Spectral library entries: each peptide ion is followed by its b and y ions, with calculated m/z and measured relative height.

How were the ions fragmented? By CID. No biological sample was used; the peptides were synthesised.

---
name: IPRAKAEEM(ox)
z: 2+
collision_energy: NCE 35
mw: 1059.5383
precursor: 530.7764
masses: [166.053, 295.096, 367.245, 425.708, 448.253, 474.234, 495.176, 566.377, 637.414, 694.308, 766.457, 850.409, 895.500, 947.461]
heights: [250, 187, 187, 187, 999, 812, 187, 500, 250, 187, 562, 62, 562, 62]
ion: ["y1", "y2", "b3", "y7++", "b8++", "y8++", "y4", "b5", "b6", "y6", "b7", "y7", "b8", "y8"]

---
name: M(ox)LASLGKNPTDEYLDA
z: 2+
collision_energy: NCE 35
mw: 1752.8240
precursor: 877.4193
masses: [261.127, 318.166, 332.164, 419.196, 481.229, 515.273, 532.280, 572.787, 589.301, 610.272, 611.783, 637.308, 717.396, 718.840, 725.299, 775.382, 826.346, 831.439, 832.895, 923.399, 928.492, 1029.540, 1037.442, 1144.567, 1165.537, 1222.559, 1273.609, 1335.643, 1422.675, 1436.673, 1493.712]
heights: [30, 30, 60, 30, 60, 20, 80, 20, 30, 50, 10, 210, 150, 819, 30, 799, 10, 330, 999, 270, 20, 110, 110, 190, 60, 200, 230, 50, 100, 160, 30]
ion: ["b2", "y3", "b3", "b4", "y4", "b10++", "b5", "b11++", "b6", "y5", "y11++", "b12++", "b7", "b13++", "y6", "b14++", "y7", "b8", "b15++", "y8", "b9", "b10", "y9", "b11", "y10", "y11", "b12", "y12", "y13", "b13", "y14"]

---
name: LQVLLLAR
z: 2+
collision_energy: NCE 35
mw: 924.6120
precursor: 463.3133
masses: [175.119, 242.150, 246.156, 341.218, 342.742, 359.240, 406.771, 454.302, 472.324, 567.386, 585.408, 680.471, 684.477, 751.508, 812.535]
heights: [30, 490, 80, 240, 40, 160, 160, 579, 200, 80, 420, 70, 999, 30, 20]
ion: ["y1", "b2", "y2", "b3", "y6++", "y3", "y7++", "b4", "y4", "b5", "y5", "b6", "y6", "b7", "y7"]

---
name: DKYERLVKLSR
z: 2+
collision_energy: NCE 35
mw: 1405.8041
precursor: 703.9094
masses: [262.151, 375.235, 436.295, 500.817, 503.330, 536.235, 573.338, 582.348, 602.398, 616.854, 646.396, 692.336, 715.482, 805.420, 871.584, 904.489, 1032.584, 1232.700]
heights: [16, 16, 125, 47, 47, 31, 47, 47, 47, 109, 999, 47, 78, 47, 31, 47, 31, 78]
ion: ["y2", "y3", "y7++", "y8++", "y4", "b4", "b9++", "y9++", "y5", "b10++", "y10++", "b5", "y6", "b6", "y7", "b7", "b8", "b10"]

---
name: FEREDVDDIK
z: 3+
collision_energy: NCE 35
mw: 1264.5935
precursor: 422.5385
masses: [130.602, 147.113, 245.629, 260.197, 277.118, 281.635, 295.163, 339.148, 352.677, 375.224, 388.682, 417.198, 433.219, 446.196, 490.251, 495.249, 503.709, 560.251, 562.262, 589.319, 677.289, 704.346, 776.357, 891.384, 1006.411]
heights: [30, 80, 10, 699, 80, 20, 30, 170, 10, 170, 100, 90, 20, 130, 320, 270, 999, 220, 30, 70, 110, 20, 50, 10, 20]
ion: ["y2++", "y1", "y4++", "y2", "b2", "b4++", "y5++", "b5++", "y6++", "y3", "b6++", "y7++", "b3", "b7++", "y4", "y8++", "b8++", "b9++", "b4", "y5", "b5", "y6", "b6", "b7", "b8"]